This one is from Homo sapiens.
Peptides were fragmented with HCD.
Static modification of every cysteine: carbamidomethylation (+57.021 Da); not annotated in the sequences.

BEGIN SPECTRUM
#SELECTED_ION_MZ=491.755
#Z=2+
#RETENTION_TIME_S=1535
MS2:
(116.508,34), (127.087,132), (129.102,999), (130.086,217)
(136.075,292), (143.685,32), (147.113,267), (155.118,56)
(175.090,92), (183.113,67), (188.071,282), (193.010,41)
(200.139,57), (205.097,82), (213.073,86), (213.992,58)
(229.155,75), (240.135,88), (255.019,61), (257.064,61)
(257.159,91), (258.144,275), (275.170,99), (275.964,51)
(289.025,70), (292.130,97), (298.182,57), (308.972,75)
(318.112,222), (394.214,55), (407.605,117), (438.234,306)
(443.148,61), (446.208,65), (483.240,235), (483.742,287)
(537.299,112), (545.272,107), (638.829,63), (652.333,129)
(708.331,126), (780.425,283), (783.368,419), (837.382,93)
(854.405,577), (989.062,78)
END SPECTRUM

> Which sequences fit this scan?
KAMDVYQK (confidence 0.99)

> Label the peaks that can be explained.
129.102: y1-18, 854.405: y7, 783.368: y6, 438.234: y3, 136.075: immonium Y, 483.742: precursor-17^2 13C, 258.144: y2-17, 147.113: y1, 483.240: precursor-17^2, 318.112: AMD internal, 130.086: y1-17, 652.333: y5, 708.331: b6, 537.299: y4, 545.272: b5, 275.170: y2, 292.130: YQ internal, 837.382: y7-17, 257.159: y2-18, 183.113: b2-17, 446.208: b4, 200.139: b2

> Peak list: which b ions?
b2, b4, b5 and b6.

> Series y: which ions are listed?
y1, y2, y3, y4, y5, y6 and y7.